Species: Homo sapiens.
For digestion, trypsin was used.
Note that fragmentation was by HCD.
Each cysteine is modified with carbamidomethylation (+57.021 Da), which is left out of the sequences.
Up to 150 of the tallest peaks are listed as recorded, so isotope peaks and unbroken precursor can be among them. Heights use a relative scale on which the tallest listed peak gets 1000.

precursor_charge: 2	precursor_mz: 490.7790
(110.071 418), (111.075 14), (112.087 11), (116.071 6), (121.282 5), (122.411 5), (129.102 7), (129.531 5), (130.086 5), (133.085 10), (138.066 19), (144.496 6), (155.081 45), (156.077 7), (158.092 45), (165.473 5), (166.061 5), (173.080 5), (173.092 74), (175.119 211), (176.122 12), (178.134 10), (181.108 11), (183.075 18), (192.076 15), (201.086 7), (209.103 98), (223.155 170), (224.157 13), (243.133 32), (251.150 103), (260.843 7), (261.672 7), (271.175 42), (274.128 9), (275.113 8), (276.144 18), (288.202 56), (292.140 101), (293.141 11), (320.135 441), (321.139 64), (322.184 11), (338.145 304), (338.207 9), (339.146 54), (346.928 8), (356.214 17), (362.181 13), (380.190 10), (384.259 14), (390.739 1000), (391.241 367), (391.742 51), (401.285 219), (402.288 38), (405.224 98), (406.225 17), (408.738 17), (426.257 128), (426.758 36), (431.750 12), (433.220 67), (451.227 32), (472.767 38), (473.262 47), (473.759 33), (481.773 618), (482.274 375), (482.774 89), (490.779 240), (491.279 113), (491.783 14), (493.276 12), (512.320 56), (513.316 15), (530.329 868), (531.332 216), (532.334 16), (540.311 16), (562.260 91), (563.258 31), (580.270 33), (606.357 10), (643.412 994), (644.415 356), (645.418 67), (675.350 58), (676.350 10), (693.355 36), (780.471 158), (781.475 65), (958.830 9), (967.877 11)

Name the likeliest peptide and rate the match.
EAHIELLR
Match probability: 99%

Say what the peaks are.
175.119 = y1 | 288.202 = y2 | 401.285 = y3 | 530.329 = y4 | 643.412 = y5 | 780.471 = y6 | 390.739 = y6++ | 426.257 = y7++ | 201.086 = b2 | 338.145 = b3 | 451.227 = b4 | 580.270 = b5 | 693.355 = b6 | 158.092 = y1-NH3 | 271.175 = y2-NH3 | 384.259 = y3-NH3 | 512.320 = y4-H2O | 183.075 = b2-H2O | 320.135 = b3-H2O | 433.220 = b4-H2O | 562.260 = b5-H2O | 675.350 = b6-H2O | 173.092 = a2 | 481.773 = p-H2O++ | 490.779 = p++ | 181.108 = internal-AH-CO | 209.103 = internal-AH | 223.155 = internal-HI-CO | 243.133 = internal-IE | 251.150 = internal-HI | 322.184 = internal-AHI | 338.207 = internal-IEL-H2O | 356.214 = internal-IEL | 362.181 = internal-HIE-H2O | 380.190 = internal-HIE | 493.276 = internal-HIEL | 110.071 = imm H | 112.087 = imm R-NH3 | 111.075 = imm H isotope | 176.122 = y1 isotope | 224.157 = internal-HI-CO isotope | 321.139 = b3-H2O isotope | 339.146 = b3 isotope | 391.241 = y6++ isotope | 391.742 = y6++ 2nd isotope | 402.288 = y3 isotope | 426.758 = y7++ isotope | 482.274 = p-H2O++ isotope | 482.774 = p-H2O++ 2nd isotope | 491.279 = p++ isotope | 491.783 = p++ 2nd isotope | 531.332 = y4 isotope | 532.334 = y4 2nd isotope | 644.415 = y5 isotope | 645.418 = y5 2nd isotope | 676.350 = b6-H2O isotope | 781.475 = y6 isotope

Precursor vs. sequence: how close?
theoretical_mz=490.7798; error=-1.7 ppm.